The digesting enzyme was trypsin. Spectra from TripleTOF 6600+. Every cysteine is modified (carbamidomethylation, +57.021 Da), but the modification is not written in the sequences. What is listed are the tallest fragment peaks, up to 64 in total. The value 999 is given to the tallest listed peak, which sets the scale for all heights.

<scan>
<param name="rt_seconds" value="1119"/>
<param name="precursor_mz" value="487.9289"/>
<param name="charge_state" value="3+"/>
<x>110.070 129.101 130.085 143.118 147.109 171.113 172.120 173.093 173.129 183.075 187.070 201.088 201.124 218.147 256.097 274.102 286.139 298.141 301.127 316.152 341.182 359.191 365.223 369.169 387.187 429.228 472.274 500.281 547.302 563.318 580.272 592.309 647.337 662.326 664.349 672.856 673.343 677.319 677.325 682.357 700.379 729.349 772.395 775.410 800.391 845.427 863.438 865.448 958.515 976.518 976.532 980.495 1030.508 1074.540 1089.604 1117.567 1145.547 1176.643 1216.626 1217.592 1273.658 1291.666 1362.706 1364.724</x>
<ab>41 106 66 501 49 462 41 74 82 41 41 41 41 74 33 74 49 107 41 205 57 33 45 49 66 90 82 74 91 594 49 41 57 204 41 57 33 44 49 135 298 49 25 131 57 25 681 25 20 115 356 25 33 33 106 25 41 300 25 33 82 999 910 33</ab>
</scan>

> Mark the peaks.
218.15 → y2
365.22 → y3
563.32 → y5
700.38 → y6
863.44 → y7
976.53 → y8
1089.60 → y9
1176.64 → y10
1291.67 → y11
1362.71 → y12
171.11 → b2
286.14 → b3
129.10 → y1-H2O
130.09 → y1-NH3
201.12 → y2-NH3
682.36 → y6-H2O
845.43 → y7-H2O
958.52 → y8-H2O
1273.66 → y11-H2O
672.86 → y12-H2O++
673.34 → y12-NH3++
143.12 → a2
187.07 → int(AD)
274.10 → int(ADS)
298.14 → int(DSI-H2O)
301.13 → int(YH)
316.15 → int(DSI)
387.19 → int(ADSI)
110.07 → imm H

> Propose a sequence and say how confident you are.
VADSIIYHPTFAK
Reliability: 0.99

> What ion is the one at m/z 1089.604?
The m/z 1089.604 peak is y9, meaning the last 9 residues (IIYHPTFAK), charge 1+.

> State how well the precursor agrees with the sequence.
Theory gives m/z 487.9294; the error is then -1.0 ppm.

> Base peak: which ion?
The peak at m/z 1291.666 belongs to y11, i.e. the last 11 residues (DSIIYHPTFAK), charge 1+.